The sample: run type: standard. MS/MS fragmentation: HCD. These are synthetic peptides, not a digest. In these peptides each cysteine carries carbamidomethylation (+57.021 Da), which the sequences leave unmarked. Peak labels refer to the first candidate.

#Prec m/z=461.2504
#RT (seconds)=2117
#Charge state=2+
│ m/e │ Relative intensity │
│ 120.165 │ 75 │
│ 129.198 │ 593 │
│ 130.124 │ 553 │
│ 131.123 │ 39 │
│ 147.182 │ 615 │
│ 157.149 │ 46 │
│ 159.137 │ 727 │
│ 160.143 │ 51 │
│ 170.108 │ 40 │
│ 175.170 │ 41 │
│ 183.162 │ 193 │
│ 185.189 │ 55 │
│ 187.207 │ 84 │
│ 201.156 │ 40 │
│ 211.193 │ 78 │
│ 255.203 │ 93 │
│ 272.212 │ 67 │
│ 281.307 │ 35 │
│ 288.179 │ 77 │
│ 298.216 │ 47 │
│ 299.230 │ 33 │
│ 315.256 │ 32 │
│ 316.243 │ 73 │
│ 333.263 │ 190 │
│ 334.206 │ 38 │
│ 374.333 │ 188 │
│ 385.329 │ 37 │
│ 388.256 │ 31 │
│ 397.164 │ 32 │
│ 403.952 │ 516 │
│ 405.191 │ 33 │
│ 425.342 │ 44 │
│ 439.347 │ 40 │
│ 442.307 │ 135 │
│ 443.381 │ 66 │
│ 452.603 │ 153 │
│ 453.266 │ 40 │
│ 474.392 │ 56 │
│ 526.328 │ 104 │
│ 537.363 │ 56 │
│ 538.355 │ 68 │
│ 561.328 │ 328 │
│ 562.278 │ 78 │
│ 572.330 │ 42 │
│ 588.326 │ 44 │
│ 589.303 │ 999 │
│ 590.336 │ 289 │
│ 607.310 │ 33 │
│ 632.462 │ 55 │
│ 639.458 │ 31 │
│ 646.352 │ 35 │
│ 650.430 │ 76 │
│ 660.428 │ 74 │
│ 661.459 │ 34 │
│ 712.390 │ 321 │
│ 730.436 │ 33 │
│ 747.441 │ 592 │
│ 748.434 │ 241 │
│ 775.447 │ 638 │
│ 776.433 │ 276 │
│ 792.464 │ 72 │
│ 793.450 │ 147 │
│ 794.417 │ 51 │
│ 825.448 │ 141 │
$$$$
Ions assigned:
589.303	b5
Hits:
#1 DRLGFWK: 55%
#2 another sequence or form: 45%